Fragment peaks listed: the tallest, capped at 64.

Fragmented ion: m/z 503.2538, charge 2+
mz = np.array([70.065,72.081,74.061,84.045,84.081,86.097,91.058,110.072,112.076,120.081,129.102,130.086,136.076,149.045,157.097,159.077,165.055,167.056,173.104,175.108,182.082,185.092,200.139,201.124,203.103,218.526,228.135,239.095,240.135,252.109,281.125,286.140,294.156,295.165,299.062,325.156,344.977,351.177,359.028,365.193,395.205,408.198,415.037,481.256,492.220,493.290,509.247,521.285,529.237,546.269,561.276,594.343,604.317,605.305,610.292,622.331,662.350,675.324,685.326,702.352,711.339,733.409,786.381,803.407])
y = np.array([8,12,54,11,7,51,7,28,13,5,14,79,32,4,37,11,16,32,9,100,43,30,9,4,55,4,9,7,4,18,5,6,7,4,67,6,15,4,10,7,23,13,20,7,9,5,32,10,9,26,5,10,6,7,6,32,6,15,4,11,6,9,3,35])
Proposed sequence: TTTGVHNLY (99%)
Molecular formula: C44H68N12O15
Monoisotopic mass: 1004.4927 Da
Matched intensity: 57%
Measured neutral mass: 1004.493 Da
Stretches of unproven order: G4-V5, H6-N7
Peak annotations:
Imm-V: 72.08
a(1): 74.06
Imm-L/I: 86.10
Imm-H: 110.07
GV-CO internal: 129.10
Imm-Y: 136.08
GV internal: 157.10
TG internal: 159.08
a(2): 175.11
y(1): 182.08
b(2)-H2O: 185.09
NL-CO internal: 200.14
b(2): 203.10
NL internal: 228.14
HN internal: 252.11
b(3)-H2O: 286.14
GVH internal: 294.16
y(2): 295.17
VHN internal: 351.18
HNL internal: 365.19
TGVH internal: 395.21
GVHN internal: 408.20
y(4)-NH3: 529.24
y(4): 546.27
y(6)-NH3: 685.33
y(6): 702.35
b(7): 711.34
y(7)-NH3: 786.38
y(7): 803.41

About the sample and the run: This sample is of Homo sapiens origin. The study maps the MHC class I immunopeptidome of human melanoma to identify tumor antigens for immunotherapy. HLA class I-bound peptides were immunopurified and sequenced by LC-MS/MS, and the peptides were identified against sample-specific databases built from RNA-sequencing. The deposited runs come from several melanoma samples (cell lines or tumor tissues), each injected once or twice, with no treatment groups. Recorded for this sample: extract: MHC class I immunoprecipitated peptides. Proteolytic digestion was not part of the sample preparation. Spectra from orbitrap.